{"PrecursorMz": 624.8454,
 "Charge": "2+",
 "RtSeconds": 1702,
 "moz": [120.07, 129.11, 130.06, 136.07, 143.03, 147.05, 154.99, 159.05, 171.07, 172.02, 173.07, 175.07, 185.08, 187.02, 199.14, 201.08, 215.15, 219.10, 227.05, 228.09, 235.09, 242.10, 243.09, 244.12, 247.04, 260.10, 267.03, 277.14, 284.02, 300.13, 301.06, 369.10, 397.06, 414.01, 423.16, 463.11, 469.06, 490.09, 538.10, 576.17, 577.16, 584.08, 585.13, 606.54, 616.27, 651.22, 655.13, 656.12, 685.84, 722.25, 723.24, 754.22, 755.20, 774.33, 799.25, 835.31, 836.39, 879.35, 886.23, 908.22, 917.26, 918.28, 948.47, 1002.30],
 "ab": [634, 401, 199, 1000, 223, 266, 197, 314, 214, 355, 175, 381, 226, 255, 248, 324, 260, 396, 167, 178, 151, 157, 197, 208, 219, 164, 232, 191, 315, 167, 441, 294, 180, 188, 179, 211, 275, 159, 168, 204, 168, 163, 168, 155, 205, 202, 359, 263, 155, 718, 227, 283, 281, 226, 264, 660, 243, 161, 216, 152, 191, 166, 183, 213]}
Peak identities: 129.11 y1-H2O | 136.07 imm(Y) | 147.05 y1 | 154.99 b2-NH3 | 172.02 b2 | 242.10 y2-H2O | 243.09 y2-NH3 | 260.10 y2 | 284.02 b3-NH3 | 301.06 b3 | 397.06 b4-NH3 | 414.01 b4 | 423.16 y3 | 538.10 y4 | 651.22 y5 | 722.25 y6 | 723.24 y6 isotope | 835.31 y7 | 836.39 y7 isotope | 948.47 y8
Peptide call: GNELIALDYLK
Confidence: secure, 99%
PTMs: none | Calculated monoisotopic mass: 1247.6762 Da | Precursor error: +0.1 ppm | Explained intensity: 38% | Backbone bonds with an ion: 9 of 10 | Residues the ladder does not order: G1-N2

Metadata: Species in the dataset: Drosophila melanogaster and Homo sapiens. Conditions of this sample: strain: S2. Cleavage enzyme: trypsin. The mass spectrometer used for acquisition was Orbitrap Fusion. Fragment m/z values are accurate only to about 0.5.